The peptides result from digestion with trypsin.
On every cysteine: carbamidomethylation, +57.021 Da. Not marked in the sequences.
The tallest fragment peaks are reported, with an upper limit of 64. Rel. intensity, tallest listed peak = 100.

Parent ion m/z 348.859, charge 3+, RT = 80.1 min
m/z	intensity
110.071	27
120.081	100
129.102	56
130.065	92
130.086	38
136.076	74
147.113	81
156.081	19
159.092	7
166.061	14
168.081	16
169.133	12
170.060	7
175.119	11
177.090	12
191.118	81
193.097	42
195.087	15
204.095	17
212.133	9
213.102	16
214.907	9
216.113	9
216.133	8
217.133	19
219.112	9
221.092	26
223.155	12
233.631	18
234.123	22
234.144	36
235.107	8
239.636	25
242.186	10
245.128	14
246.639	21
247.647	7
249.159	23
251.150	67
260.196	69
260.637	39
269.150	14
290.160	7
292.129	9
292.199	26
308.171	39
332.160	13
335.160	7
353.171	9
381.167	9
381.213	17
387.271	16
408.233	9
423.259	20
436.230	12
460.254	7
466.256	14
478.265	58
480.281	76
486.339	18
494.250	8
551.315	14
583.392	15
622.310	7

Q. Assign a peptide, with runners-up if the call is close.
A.
  LHGWAGYIK, very strong

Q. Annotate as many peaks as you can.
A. immonium H = 110.071 | y1-18 = 129.102 | y1-17 = 130.086 | immonium Y = 136.076 | y1 = 147.113 | immonium W = 159.092 | y3^2 = 212.133 | a2 = 223.155 | y2-18 = 242.186 | b2 = 251.150 | y2 = 260.196 | b3-18 = 290.160 | int AGY = 292.129 | b3 = 308.171 | int HGW = 381.167 | y3 = 423.259 | a4 = 466.256 | y4 = 480.281 | b4 = 494.250 | y5 = 551.315 | b6 = 622.310

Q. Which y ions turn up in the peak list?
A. y1, y2, y3, y4 and y5.